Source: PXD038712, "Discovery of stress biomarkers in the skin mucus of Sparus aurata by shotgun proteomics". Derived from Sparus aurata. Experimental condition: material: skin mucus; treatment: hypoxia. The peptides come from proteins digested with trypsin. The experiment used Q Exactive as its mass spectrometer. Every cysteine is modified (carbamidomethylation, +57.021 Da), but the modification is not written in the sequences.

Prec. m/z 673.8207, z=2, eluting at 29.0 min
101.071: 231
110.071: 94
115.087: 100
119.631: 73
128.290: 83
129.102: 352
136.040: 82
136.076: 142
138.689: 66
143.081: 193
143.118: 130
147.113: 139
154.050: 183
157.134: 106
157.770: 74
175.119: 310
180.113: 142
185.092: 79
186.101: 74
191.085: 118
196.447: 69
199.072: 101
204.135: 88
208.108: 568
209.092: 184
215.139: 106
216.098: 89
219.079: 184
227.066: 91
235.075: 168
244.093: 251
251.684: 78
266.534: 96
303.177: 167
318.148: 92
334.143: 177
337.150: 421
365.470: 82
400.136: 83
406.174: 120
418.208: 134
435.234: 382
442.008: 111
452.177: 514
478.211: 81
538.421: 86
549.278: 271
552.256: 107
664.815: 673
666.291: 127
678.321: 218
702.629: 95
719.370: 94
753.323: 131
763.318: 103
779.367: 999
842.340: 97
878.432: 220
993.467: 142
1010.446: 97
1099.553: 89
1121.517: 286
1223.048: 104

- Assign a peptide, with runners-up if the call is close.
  {"QPQDVTENPYR": "99%"}

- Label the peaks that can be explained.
  101.071 → a1
136.076 → Imm-Y
175.119 → y1
208.108 → b2-H2O
209.092 → b2-NH3
216.098 → internal QD-CO
244.093 → internal QD
337.150 → b3-NH3
418.208 → y3-NH3
435.234 → y3
452.177 → b4-NH3
549.278 → y4
552.256 → y9-H2O(2+)
664.815 → precursor-H2O(2+)
678.321 → y5
779.367 → y6
878.432 → y7
993.467 → y8
1121.517 → y9

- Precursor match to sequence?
  Since the calculated m/z is 673.8204, the error works out to +0.4 ppm.